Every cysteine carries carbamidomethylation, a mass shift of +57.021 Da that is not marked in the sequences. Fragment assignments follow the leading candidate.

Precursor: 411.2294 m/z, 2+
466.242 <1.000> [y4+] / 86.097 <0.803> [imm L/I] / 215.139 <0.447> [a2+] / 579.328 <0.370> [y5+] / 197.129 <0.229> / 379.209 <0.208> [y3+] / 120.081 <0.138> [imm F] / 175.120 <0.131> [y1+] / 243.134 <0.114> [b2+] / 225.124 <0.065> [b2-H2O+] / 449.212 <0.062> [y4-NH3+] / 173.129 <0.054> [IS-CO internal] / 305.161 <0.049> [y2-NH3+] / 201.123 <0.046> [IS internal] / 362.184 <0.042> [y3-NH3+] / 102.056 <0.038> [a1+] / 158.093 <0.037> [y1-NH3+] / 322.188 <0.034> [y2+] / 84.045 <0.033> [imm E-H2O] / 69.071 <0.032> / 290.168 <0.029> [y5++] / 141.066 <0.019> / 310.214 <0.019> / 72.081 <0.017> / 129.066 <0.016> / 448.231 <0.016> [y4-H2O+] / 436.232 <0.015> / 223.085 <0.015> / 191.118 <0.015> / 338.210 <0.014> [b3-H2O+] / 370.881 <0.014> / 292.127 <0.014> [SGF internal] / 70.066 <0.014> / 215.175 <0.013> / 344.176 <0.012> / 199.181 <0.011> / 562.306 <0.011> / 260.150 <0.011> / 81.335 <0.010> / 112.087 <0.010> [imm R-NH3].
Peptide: ELISGFR
Probability correct: 99%
Modified residues: none; Calculated monoisotopic mass: 820.4443 Da; Cleavages seen: 5 of 6; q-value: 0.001; Precursor neutral mass: 820.444 Da

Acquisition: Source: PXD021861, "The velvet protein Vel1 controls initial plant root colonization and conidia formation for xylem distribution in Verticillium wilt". Organism of origin: Verticillium dahliae JR2. Conditions of this sample: strain: JR2; material: mycelium; medium: potato dextrose medium; time: 72 h growth; extract: GFP-Trap affinity pull-down. The proteins had been digested by trypsin. Instrument of acquisition: Q Exactive HF. Fragments with a clear isotope pattern were recalculated as singly charged ions.